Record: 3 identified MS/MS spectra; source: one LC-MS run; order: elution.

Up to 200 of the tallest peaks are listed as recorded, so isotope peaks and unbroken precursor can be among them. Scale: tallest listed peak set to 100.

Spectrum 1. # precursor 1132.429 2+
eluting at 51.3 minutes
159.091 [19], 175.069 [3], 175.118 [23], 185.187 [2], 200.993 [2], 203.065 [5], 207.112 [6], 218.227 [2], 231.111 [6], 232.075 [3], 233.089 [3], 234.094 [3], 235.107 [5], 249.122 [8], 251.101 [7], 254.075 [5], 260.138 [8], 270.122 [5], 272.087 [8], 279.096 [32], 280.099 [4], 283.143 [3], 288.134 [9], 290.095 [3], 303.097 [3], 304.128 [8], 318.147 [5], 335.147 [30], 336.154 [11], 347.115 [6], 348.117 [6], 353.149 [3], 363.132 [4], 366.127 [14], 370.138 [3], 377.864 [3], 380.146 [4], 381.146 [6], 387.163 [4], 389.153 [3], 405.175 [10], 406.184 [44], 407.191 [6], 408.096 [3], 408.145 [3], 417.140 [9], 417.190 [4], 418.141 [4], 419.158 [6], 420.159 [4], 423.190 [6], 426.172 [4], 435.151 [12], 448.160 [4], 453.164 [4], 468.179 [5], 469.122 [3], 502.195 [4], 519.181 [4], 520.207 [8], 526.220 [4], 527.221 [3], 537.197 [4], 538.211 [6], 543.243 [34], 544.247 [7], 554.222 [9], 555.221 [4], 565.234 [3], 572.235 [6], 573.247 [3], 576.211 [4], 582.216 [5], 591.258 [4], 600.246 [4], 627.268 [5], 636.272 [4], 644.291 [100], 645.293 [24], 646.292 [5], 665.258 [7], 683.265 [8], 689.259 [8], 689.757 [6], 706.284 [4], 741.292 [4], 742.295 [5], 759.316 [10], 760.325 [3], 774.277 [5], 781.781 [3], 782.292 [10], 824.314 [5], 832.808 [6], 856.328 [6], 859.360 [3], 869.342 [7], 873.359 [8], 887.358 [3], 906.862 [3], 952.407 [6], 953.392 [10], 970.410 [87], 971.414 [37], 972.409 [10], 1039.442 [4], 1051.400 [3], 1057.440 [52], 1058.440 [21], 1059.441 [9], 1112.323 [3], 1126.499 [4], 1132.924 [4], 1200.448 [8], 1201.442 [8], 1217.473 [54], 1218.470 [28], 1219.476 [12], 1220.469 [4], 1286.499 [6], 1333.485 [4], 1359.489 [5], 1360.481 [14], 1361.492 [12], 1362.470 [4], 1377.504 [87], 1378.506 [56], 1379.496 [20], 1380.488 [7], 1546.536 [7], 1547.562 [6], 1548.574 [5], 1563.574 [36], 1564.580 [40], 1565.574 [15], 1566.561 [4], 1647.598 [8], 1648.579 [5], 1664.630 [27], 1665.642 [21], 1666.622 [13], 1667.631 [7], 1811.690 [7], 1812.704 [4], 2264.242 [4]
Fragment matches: 175.118 (y1) | 335.147 (y2) | 406.184 (y3) | 543.243 (y4) | 644.291 (y5) | 759.316 (y6) | 873.359 (y7) | 970.410 (y8) | 1057.440 (y9) | 1217.473 (y10) | 1377.504 (y11) | 689.259 (y11++) | 1563.574 (y12) | 782.292 (y12++) | 1664.630 (y13) | 832.808 (y13++) | 1811.690 (y14) | 279.096 (b2) | 366.127 (b3) | 453.164 (b4) | 887.358 (b7) | 389.153 (y3-NH3) | 526.220 (y4-NH3) | 627.268 (y5-NH3) | 742.295 (y6-NH3) | 856.328 (y7-NH3) | 952.407 (y8-H2O) | 953.392 (y8-NH3) | 1039.442 (y9-H2O) | 1200.448 (y10-NH3) | 1359.489 (y11-H2O) | 1360.481 (y11-NH3) | 1546.536 (y12-NH3) | 1647.598 (y13-NH3) | 824.314 (y13-NH3++) | 435.151 (b4-H2O) | 582.216 (b5-H2O) | 683.265 (b6-H2O) | 869.342 (b7-H2O) | 251.101 (a2) | 859.360 (a7) | 175.069 (int. SS) | 203.065 (int. DS) | 207.112 (int. SF-CO) | 231.111 (int. FT-H2O) | 232.075 (int. AC[Carbamidomethyl]) | 235.107 (int. SF) | 249.122 (int. FT) | 260.138 (int. TW-CO) | 270.122 (int. TW-H2O) | 272.087 (int. DSS-H2O) | 288.134 (int. TW) | 290.095 (int. DSS) | 336.154 (int. SFT) | 347.115 (int. WC[Carbamidomethyl]) | 408.096 (int. C[Carbamidomethyl]C[Carbamidomethyl]S) | 448.160 (int. TWC[Carbamidomethyl]) | 468.179 (int. NDTH) | 565.234 (int. PNDTH) | 636.272 (int. PNDTHA) | 159.091 (imm W) | 280.099 (b2 isotope) | 544.247 (y4 isotope) | 645.293 (y5 isotope) | 646.292 (y5 2nd isotope) | 689.757 (y11++ isotope) | 760.325 (y6 isotope) | 971.414 (y8 isotope) | 972.409 (y8 2nd isotope) | 1058.440 (y9 isotope) | 1059.441 (y9 2nd isotope) | 1201.442 (y10-NH3 isotope) | 1218.470 (y10 isotope) | 1219.476 (y10 2nd isotope) | 1220.469 (y10 3rd isotope) | 1361.492 (y11-NH3 isotope) | 1378.506 (y11 isotope) | 1564.580 (y12 isotope) | 1565.574 (y12 2nd isotope) | 1665.642 (y13 isotope) | 1812.704 (y14 isotope)
Best hit: YDSSFTWC[Carbamidomethyl]C[Carbamidomethyl]SPNDTHAC[Carbamidomethyl]R [99%]
Calculated mass: 2262.8517 Da
Share of listed intensity explained: 80%
Neutral mass: 2262.843 Da
Order taken from the database: Y1-D2

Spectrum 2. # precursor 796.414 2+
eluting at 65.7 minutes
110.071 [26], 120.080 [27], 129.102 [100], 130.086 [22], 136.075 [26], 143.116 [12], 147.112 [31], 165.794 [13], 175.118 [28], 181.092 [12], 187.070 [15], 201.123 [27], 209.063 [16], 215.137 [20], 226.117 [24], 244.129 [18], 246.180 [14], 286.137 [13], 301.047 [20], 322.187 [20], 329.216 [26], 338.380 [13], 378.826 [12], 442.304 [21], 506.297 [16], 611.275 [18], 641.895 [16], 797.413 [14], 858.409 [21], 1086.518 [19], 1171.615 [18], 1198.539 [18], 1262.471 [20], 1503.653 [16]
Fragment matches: 147.112 (y1) | 246.180 (y2) | 506.297 (y4) | 244.129 (b2) | 858.409 (b8) | 1086.518 (b10) | 129.102 (y1-H2O) | 130.086 (y1-NH3) | 1171.615 (y11-CH4SO) | 226.117 (b2-H2O) | 329.216 (a3)
Best hit: KDLSDDALLDLM[Oxidation]VK [90%]
Calculated mass: 1590.8175 Da
Share of listed intensity explained: 42%
Neutral mass: 1590.813 Da
Order taken from the database: K1-D2, L3-L8, L9-D10, L11-M12

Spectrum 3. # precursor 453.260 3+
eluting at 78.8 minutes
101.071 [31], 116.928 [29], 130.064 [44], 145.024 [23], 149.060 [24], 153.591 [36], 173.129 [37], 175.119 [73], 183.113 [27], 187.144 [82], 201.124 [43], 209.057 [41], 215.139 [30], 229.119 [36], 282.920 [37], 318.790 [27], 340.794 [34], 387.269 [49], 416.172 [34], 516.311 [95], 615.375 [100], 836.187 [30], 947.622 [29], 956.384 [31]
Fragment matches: 175.119 (y1) | 387.269 (y3) | 516.311 (y4) | 615.375 (y5) | 215.139 (b2) | 187.144 (a2) | 201.124 (int. DI-CO) | 229.119 (int. DI) | 416.172 (int. TAQD) | 101.071 (imm Q)
Best hit: TLTAQDIVEVIR [90%]
Calculated mass: 1356.7613 Da
Share of listed intensity explained: 56%
Neutral mass: 1356.758 Da
Order taken from the database: T1-L2, T3-I7, V10-I11

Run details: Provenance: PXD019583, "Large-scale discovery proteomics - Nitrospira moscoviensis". The sample analysed here came from Nitrospira moscoviensis. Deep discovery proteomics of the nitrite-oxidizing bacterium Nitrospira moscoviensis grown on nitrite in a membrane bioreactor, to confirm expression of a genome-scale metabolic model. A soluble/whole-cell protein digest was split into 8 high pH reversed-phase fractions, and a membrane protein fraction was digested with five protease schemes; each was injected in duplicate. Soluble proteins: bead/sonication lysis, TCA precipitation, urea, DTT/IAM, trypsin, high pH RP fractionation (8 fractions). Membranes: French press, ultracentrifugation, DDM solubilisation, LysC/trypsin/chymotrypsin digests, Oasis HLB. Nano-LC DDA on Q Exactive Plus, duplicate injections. Sample details: run type: fraction series; strain: M-1; genome: NZ_CP011801.1; material: cells; medium: NOB mineral salts medium with nitrite; setting: membrane bioreactor, steady state; extract: soluble protein fraction, high pH reversed-phase fractionated; fraction: high pH fraction 4. Digestion of the proteins employed trypsin.